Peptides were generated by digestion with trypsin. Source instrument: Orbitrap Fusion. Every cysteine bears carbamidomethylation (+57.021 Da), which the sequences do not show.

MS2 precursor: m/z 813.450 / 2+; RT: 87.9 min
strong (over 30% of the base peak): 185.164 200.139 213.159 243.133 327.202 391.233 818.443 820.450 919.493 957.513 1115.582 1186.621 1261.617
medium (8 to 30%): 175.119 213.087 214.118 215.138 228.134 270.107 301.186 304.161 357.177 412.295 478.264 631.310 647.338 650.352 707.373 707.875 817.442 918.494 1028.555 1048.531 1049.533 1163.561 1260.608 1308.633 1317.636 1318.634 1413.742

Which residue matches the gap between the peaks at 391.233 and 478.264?
The step is 87.031; serine (S) has residue mass 87.032 and matches it.

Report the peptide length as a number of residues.
It contains 16 residues.

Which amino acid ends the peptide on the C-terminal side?
Lysine (K).

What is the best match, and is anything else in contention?
IVNIASAHGLTASPFK (high, 99%)

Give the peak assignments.
- y3, 391.233
- y4, 478.264
- y6, 650.352
- y8, 820.450
- y9, 957.513
- y10, 1028.555
- y11, 1115.582
- y12, 1186.621
- y14, 1413.742
- y14²⁺, 707.373
- b2, 213.159
- b3, 327.202
- a2, 185.164
- internal-NI-CO, 200.139
- internal-VN, 214.118
- internal-LT, 215.138
- internal-NI, 228.134
- internal-TASP, 357.177
- y14²⁺+i, 707.875

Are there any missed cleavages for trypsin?
Count: 0.

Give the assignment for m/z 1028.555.
That's y10 at m/z 1028.555, in other words the last 10 residues (AHGLTASPFK), charge 1+.